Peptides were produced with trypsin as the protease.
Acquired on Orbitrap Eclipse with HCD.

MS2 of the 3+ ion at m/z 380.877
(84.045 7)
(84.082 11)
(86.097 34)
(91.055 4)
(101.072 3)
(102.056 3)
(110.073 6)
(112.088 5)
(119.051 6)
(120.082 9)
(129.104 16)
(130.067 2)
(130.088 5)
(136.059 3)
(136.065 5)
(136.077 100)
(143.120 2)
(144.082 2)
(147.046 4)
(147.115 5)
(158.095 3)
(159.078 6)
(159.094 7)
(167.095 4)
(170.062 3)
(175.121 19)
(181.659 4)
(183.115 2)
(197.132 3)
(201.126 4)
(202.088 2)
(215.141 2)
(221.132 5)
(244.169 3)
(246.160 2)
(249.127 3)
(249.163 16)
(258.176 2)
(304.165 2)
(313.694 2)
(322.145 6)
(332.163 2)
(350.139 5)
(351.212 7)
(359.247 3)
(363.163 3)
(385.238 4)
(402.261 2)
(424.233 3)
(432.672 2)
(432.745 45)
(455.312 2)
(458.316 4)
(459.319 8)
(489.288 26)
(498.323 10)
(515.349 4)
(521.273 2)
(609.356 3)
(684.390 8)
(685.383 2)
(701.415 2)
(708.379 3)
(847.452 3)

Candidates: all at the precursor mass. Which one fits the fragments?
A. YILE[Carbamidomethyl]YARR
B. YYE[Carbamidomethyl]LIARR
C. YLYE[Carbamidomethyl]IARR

Selected: C, YLYE[Carbamidomethyl]IARR. Matched ions (b and y): 4 for A, 5 for B and 8 for C.

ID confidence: high
Assigned peaks:
86.097	immonium L/I
112.088	immonium R-NH3
136.077	immonium Y
158.095	y1-NH3
175.121	y1
249.163	a2
258.176	y4²⁺
322.145	int(YE[Carbamidomethyl]-CO)
350.139	int(YE[Carbamidomethyl])
351.212	y5²⁺
385.238	y3-NH3
402.261	y3
424.233	y6-NH3²⁺
432.745	y6²⁺
489.288	y7²⁺
498.323	y4-NH3
515.349	y4
684.390	y5-NH3
701.415	y5
847.452	y6-NH3